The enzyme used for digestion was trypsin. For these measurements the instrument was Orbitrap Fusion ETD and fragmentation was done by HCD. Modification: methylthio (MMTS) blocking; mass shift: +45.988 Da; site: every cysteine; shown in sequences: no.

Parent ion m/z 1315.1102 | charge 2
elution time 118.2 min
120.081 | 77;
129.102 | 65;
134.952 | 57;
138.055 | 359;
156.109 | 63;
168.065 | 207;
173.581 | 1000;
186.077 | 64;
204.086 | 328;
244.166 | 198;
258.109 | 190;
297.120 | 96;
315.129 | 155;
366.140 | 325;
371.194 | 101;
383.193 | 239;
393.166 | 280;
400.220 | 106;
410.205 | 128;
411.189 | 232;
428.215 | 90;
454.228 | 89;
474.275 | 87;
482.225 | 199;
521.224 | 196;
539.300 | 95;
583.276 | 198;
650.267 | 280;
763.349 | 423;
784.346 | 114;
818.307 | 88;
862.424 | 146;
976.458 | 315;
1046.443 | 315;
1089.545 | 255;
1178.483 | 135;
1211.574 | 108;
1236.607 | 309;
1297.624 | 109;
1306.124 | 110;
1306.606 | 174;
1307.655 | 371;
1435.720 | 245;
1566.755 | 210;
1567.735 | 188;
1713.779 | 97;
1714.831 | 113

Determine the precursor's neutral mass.
The value is 2628.206 Da, the product of (m/z − 1.00728) and 2.

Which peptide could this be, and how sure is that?
QEGIATSDNFMQAFLNVLEQCPK (confidence 0.99)

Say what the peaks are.
  120.081 imm. F
  129.102 y1-H2O
  244.166 y2
  258.109 b2
  297.120 b3-H2O
  315.129 b3
  371.194 LEQ internal
  393.166 y3
  400.220 a4
  410.205 b4-H2O
  411.189 b4-NH3
  428.215 b4
  474.275 FLNV internal
  482.225 b5-NH3
  521.224 y4
  583.276 b6-NH3
  650.267 y5
  763.349 y6
  784.346 b8-H2O
  862.424 y7
  976.458 y8
  1046.443 b10-NH3
  1089.545 y9
  1236.607 y10
  1306.124 precursor-H2O++
  1306.606 precursor-NH3++
  1307.655 y11
  1435.720 y12
  1566.755 y13